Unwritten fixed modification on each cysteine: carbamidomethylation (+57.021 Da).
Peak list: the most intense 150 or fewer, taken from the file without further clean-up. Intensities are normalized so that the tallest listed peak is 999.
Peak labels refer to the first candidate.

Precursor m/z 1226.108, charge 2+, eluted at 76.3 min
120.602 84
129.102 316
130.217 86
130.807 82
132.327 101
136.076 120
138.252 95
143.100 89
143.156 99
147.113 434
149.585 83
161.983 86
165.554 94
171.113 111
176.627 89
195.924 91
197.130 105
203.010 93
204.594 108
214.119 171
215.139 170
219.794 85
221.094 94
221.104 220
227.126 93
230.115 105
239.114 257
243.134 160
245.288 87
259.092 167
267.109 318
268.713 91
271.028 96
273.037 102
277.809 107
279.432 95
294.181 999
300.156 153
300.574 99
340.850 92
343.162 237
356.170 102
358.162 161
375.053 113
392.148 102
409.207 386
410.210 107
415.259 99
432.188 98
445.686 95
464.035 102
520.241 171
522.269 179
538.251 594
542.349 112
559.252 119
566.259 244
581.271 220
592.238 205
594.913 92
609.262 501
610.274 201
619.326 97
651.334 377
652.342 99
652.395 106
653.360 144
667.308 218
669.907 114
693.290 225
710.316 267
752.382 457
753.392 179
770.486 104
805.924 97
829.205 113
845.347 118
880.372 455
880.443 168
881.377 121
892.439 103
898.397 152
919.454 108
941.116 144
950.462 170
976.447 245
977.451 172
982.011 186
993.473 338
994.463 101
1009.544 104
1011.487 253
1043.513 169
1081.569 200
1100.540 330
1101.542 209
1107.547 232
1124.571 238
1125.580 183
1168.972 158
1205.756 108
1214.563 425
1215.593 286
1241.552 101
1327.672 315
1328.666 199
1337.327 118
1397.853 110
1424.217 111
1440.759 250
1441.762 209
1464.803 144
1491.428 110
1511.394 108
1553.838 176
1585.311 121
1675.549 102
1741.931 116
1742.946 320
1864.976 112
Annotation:
147.113  y1 +K
294.181  y2 +F
409.207  y3 +D
538.251  y4 +E
651.334  y5 +L
752.382  y6 +T
880.443  y7 +Q
1043.513  y8 +Y
1100.540  y9 +G
1214.563  y10 +N
1327.672  y11 +L
1440.759  y12 +L
1553.838  y13 +L
1741.931  y15 +ST
214.119  b2 +[+43.0058]-GL
343.162  b3 +E
609.262  b5 +EH
710.316  b6 +T
898.397  b8 +ST
1011.487  b9 +L
1124.571  b10 +L
619.326  b11²⁺ +L
129.102  y1-H2O
520.241  y4-H2O
982.011  y17-NH3²⁺
880.372  b8-H2O
993.473  b9-H2O
892.439  b16-NH3²⁺
581.271  a5
197.130  int. TL-H2O
215.139  int. TL
221.094  int. GY
221.104  int. HT-H2O
230.115  int. QT
239.114  int. HT
243.134  int. LE
259.092  int. EE
267.109  int. EH
358.162  int. LED
392.148  int. EDF
415.259  int. STLL
136.076  imm(Y)
410.210  y3 iso1
652.342  y5 iso1
753.392  y6 iso1
881.377  b8-H2O iso1
1101.542  y9 iso1
1125.580  b10 iso1
1328.666  y11 iso1
1441.762  y12 iso1
Sequence: [+43.0058]-GLEEHTSTLLLNGYQTLEDFK [high]
Monoisotopic mass: 2450.1965 Da
Backbone bonds with an ion: 17 of 20
Protein match: SAM and SH3 domain-containing protein 3 (SASH3, O75995)
Residues: 265-285
Protein's organism: Homo sapiens
Observed mass: 2450.201 Da
Residues whose order the peaks leave open: G1-L2, E4-H5, S7-T8

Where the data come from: The analysed material came from Homo sapiens. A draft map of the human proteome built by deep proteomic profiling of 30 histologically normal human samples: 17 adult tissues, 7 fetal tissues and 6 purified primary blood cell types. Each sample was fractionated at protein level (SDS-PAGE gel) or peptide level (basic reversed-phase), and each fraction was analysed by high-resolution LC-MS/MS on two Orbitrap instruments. Experimental condition: clinical group: histologically normal; time: adult; material: monocytes; extract: basic reversed-phase peptide fractionation; method: basic reversed-phase fractionation, LTQ Orbitrap Elite; fraction: 23. How were the ions fragmented? By HCD.